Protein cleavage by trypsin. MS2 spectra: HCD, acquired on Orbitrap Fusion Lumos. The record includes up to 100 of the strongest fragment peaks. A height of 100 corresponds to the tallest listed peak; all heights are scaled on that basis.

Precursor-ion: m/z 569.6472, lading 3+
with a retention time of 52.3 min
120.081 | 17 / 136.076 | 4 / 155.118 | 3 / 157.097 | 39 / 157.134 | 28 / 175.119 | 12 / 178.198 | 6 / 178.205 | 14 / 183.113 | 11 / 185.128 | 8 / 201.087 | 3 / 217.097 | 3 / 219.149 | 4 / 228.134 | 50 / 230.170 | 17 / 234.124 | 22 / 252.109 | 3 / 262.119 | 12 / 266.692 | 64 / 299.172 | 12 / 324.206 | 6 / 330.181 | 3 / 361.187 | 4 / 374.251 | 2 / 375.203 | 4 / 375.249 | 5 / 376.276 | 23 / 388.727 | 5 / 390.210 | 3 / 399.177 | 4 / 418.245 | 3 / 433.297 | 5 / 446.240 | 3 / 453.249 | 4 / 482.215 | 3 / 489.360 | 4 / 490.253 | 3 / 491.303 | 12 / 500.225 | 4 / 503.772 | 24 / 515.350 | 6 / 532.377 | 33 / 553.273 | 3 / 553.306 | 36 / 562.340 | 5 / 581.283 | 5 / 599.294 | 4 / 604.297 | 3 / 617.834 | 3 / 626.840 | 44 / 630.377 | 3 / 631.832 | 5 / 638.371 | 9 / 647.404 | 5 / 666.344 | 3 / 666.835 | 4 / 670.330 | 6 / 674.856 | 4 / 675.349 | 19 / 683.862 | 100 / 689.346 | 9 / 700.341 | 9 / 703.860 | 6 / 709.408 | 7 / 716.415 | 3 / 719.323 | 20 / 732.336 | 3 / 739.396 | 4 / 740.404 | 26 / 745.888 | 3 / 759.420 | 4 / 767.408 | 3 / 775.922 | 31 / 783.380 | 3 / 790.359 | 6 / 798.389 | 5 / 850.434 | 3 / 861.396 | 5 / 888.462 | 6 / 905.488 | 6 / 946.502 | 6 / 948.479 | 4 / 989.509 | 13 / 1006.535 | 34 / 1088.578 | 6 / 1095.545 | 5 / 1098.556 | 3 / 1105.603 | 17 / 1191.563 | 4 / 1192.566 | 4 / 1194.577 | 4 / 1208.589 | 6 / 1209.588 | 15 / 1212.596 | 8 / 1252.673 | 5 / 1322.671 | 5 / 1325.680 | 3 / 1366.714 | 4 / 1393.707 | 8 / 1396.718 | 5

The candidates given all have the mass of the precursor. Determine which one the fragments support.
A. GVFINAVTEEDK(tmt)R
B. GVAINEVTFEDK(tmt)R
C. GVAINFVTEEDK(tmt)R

Answer: C

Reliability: 0.99
Assigned peaks: y(1) 175.12, y(2) 532.38, y(2) 2+ 266.69, y(3) 647.40, y(3) 2+ 324.21, y(4) 2+ 388.73, y(5) 905.49, y(5) 2+ 453.25, y(6) 1006.54, y(6) 2+ 503.77, y(7) 1105.60, y(7) 2+ 553.31, y(8) 1252.67, y(8) 2+ 626.84, y(9) 1366.71, y(9) 2+ 683.86, y(10) 2+ 740.40, y(11) 2+ 775.92, b(2) 157.10, b(3) 228.13, y(2)-NH3 515.35, y(3)-NH3 630.38, y(4)-NH3 759.42, y(5)-NH3 888.46, y(6)-NH3 989.51, y(7)-NH3 1088.58, y(8)-H2O 2+ 617.83, y(9)-H2O 2+ 674.86, y(9)-NH3 2+ 675.35, y(11)-NH3 2+ 767.41, int(AI-CO) 157.13, int(AI) 185.13, int(NF-CO) 234.12, int(NF) 262.12, int(AIN) 299.17, int(NFV) 361.19, int(INF) 375.20, int(AINF) 446.24, imm. F 120.08, whole tag 230.17